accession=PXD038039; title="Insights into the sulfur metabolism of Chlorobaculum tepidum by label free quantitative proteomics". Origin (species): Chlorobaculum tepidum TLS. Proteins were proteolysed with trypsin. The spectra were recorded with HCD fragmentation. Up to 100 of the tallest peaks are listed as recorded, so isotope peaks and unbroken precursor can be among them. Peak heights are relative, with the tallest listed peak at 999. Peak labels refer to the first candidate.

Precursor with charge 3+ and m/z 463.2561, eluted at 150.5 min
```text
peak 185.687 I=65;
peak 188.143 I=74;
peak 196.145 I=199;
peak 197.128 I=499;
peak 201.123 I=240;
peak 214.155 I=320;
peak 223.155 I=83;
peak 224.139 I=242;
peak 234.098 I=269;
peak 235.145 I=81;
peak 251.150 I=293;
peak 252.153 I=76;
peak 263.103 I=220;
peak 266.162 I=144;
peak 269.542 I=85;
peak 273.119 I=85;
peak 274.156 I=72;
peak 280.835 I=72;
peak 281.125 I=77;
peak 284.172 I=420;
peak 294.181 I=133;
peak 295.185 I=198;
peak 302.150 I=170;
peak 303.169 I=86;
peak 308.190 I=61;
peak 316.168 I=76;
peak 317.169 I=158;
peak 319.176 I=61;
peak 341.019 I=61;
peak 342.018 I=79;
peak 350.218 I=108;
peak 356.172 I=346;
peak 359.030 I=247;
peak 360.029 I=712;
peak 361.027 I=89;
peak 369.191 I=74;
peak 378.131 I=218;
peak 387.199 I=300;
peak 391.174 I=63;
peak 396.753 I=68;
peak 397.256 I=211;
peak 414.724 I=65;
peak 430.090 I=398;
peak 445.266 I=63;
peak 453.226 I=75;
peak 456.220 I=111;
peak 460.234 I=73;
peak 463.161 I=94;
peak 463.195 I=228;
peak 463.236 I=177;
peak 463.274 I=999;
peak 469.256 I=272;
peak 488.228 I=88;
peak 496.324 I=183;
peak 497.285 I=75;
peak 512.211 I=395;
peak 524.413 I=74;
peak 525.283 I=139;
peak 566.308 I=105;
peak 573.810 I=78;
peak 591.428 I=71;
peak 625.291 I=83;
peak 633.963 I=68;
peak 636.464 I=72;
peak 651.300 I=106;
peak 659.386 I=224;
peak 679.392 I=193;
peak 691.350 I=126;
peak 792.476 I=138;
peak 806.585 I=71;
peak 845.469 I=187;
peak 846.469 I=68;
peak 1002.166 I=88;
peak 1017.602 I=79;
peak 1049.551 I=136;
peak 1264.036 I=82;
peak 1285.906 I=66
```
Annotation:
284.172 y2
397.256 y3
496.324 y4
659.386 y5
845.469 y6
1049.551 y8
525.283 y8^2+
573.810 y9^2+
266.162 y2-18
414.724 y6-17^2+
224.139 b2-18
214.155 a2
846.469 y6 M+1
Top hit: QLPGFWYVLHK
Probability correct: 0.99
Modified residues: none
Precursor mass error: +1.2 ppm
Backbone bonds with an ion: 7 of 10
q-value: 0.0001
Source protein: Ribonuclease R (rnr, Q8KF23)
Species: Chlorobaculum tepidum
Neutral mass: 1386.746 Da
Residues the ladder does not order: Q1-L2, G4-F5, H10-K11